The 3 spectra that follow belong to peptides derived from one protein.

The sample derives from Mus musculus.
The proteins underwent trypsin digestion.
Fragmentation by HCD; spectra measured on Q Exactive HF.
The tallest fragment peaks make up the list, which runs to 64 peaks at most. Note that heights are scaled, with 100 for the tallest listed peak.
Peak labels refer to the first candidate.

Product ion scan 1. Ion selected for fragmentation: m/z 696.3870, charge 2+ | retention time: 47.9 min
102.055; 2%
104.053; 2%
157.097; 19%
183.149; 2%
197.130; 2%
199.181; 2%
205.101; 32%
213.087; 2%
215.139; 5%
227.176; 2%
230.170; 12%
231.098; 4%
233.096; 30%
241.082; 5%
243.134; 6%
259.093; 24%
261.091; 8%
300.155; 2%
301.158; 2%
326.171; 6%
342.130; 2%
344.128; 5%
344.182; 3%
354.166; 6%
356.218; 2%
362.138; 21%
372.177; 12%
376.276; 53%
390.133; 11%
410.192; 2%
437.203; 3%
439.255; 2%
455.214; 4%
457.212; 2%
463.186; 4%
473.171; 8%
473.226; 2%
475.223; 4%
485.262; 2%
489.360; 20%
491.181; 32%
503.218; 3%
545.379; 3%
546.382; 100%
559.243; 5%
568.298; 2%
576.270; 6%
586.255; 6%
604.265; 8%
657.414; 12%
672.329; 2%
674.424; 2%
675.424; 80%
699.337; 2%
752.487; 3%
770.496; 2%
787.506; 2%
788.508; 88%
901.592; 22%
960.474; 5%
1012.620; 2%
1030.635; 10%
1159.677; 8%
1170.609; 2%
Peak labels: 376.276 = y1 +K[TMT6plex], 489.360 = y2 +L, 546.382 = y3 +G, 675.424 = y4 +E, 788.508 = y5 +L, 901.592 = y6 +I, 1030.635 = y7 +E, 1159.677 = y8 +E, 233.096 = b2 +TM, 362.138 = b3 +E, 491.181 = b4 +E, 604.265 = b5 +I, 657.414 = y4-H2O, 770.496 = y5-H2O, 1012.620 = y7-H2O, 344.128 = b3-H2O, 473.171 = b4-H2O, 586.255 = b5-H2O, 699.337 = b6-H2O, 205.101 = a2, 463.186 = a4, 576.270 = a5, 199.181 = int IL-CO, 215.139 = int EI-CO, 227.176 = int IL, 231.098 = int EE-CO, 241.082 = int EE-H2O, 243.134 = int EI, 259.093 = int EE, 261.091 = int ME, 300.155 = int LEG, 354.166 = int EEI-H2O, 356.218 = int EIL, 372.177 = int EEI, 390.133 = int MEE, 485.262 = int EEIL, 503.218 = int MEEI, 102.055 = imm E, 104.053 = imm M, 230.170 = intact tag
Peptide call: TMEEILEGLK[TMT6plex]
P(correct): 0.99

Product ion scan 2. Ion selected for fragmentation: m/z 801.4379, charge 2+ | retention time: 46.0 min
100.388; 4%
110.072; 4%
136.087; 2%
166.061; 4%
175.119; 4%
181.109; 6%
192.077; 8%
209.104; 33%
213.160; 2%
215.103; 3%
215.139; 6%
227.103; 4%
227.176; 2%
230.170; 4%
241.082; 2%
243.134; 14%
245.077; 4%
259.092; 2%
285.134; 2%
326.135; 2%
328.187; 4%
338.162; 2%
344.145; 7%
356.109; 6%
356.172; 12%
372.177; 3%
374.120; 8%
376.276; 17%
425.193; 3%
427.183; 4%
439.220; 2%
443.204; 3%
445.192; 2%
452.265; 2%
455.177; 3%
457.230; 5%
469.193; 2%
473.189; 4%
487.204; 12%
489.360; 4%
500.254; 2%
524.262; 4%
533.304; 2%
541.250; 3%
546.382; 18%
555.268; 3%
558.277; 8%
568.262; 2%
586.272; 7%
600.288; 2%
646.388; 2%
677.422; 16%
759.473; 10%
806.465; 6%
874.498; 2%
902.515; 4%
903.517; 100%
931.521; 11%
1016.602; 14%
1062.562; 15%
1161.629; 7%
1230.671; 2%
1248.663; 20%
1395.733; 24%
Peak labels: 376.276 = y1 +K[TMT6plex], 489.360 = y2 +I, 546.382 = y3 +G, 677.422 = y4 +M, 806.465 = y5 +E, 903.517 = y6 +P, 452.265 = y6++, 1016.602 = y7 +L, 243.134 = b2 +LE, 372.177 = b3 +E, 487.204 = b4 +D, 586.272 = b5 +V, 469.193 = b4-H2O, 568.262 = b5-H2O, 215.139 = a2, 558.277 = a5, 213.160 = int VL, 215.103 = int DV, 227.103 = int PE, 241.082 = int EE-H2O, 245.077 = int ED, 259.092 = int EE, 326.135 = int EDV-H2O, 328.187 = int DVL, 344.145 = int EDV, 356.109 = int EED-H2O, 374.120 = int EED, 457.230 = int EDVL, 473.189 = int EEDV, 230.170 = intact tag
Peptide call: LEEDVLPEMGIK[TMT6plex]
P(correct): 0.99

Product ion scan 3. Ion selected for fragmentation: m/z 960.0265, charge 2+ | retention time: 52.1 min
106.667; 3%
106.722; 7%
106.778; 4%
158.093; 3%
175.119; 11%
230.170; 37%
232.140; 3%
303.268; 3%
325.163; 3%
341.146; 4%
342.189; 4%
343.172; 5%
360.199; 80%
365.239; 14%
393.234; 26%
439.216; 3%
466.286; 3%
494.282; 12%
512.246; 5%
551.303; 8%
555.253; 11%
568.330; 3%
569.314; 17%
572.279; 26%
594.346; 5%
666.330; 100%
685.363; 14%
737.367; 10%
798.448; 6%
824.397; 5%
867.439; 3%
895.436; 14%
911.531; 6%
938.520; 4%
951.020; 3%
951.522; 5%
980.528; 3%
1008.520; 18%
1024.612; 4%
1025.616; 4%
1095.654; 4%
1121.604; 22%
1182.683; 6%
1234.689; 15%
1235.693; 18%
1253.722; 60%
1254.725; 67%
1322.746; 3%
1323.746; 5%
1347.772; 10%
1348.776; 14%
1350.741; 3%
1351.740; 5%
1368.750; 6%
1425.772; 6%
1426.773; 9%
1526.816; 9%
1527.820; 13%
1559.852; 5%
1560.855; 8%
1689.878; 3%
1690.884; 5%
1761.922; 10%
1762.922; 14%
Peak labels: 175.119 = y1 +R, 232.140 = y2 +G, 360.199 = y3 +Q, 572.279 = y5 +PD, 685.363 = y6 +L, 798.448 = y7 +I, 911.531 = y8 +L, 1024.612 = y9 +L, 1095.654 = y10 +A, 1182.683 = y11 +S, 1253.722 = y12 +A, 1368.750 = y13 +N[Deamidated], 1425.772 = y14 +G, 1526.816 = y15 +T, 393.234 = b1 +[TMT6plex]-Y, 494.282 = b2 +T, 551.303 = b3 +G, 666.330 = b4 +N[Deamidated], 737.367 = b5 +A, 824.397 = b6 +S, 895.436 = b7 +A, 1008.520 = b8 +L, 1121.604 = b9 +L, 1234.689 = b10 +I, 1347.772 = b11 +L, 1559.852 = b13 +PD, 158.093 = y1-NH3, 342.189 = y3-H2O, 343.172 = y3-NH3, 555.253 = y5-NH3, 1350.741 = y13-H2O, 365.239 = a1, 466.286 = a2, 867.439 = a7, 980.528 = a8, 951.020 = precursor-H2O++, 341.146 = int PDQ, 230.170 = intact tag, 951.522 = precursor-H2O++ isotope, 1025.616 = y9 isotope, 1235.693 = b10 isotope, 1254.725 = y12 isotope, 1348.776 = b11 isotope, 1351.740 = y13-H2O isotope, 1426.773 = y14 isotope, 1527.820 = y15 isotope, 1560.855 = b13 isotope
Peptide call: [TMT6plex]-YTGN[Deamidated]ASALLILPDQGR
P(correct): 0.99

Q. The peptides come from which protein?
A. Serine protease inhibitor A3K (Serpina3k, P07759).

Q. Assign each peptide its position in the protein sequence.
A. TMEEILEGLK (94-103), YTGNASALLILPDQGR (267-282), LEEDVLPEMGIK (323-334).

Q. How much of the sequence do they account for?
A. 38/418 residues (9%).